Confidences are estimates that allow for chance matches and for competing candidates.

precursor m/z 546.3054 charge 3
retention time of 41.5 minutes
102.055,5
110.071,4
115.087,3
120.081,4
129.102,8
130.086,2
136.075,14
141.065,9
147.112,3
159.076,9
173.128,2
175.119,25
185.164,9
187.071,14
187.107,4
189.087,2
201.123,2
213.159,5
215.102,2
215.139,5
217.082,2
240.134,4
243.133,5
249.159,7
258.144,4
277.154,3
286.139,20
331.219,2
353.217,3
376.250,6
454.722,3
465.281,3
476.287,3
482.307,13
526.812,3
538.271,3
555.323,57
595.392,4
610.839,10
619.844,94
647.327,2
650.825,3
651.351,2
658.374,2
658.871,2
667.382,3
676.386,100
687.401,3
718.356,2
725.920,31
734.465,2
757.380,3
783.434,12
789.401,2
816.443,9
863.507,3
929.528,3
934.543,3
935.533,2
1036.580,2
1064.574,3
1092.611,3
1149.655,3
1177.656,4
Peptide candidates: {"ADVLEGTAERLPPIR": 0.99}
Molecular formula: C71H121N21O23; Theoretical neutral mass: 1635.8944 Da; Precursor error: -0.0 ppm; Matched intensity: 78%; Backbone bonds with an ion: 11 of 14; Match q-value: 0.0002; From protein: Myosin light chain kinase 3 (MYLK3, Q32MK0); Species: Homo sapiens; Neutral mass: 1635.894 Da; Order taken from the database: A8-E9, P12-I14
Fragment annotation: 102.055 immonium E; 159.076 a2; 175.119 y1; 185.164 int(VL-CO); 187.071 b2; 187.107 int(DV-CO); 213.159 int(VL); 215.102 int(DV); 215.139 int(LE-CO); 243.133 int(LE); 258.144 a3; 286.139 b3; 376.250 y6++; 465.281 y4-NH3; 476.287 y8++; 482.307 y4; 526.812 y9++; 555.323 y10++; 595.392 y5; 610.839 y11-H2O++; 619.844 y11++; 667.382 y12-H2O++; 676.386 y12++; 725.920 y13++; 734.465 y6-NH3; 783.434 y14++; 863.507 y7-NH3; 934.543 y8-NH3; 1092.611 y10-NH3

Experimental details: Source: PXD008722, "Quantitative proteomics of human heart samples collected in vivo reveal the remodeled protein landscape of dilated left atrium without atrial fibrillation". Taxonomy: Homo sapiens. Recorded for this sample: material: right atrium biopsy; clinical group: mitral valve regurgitation; fraction: 11. Proteins were subjected to digestion with trypsin. Tandem mass spectra were obtained on Q Exactive by means of HCD fragmentation.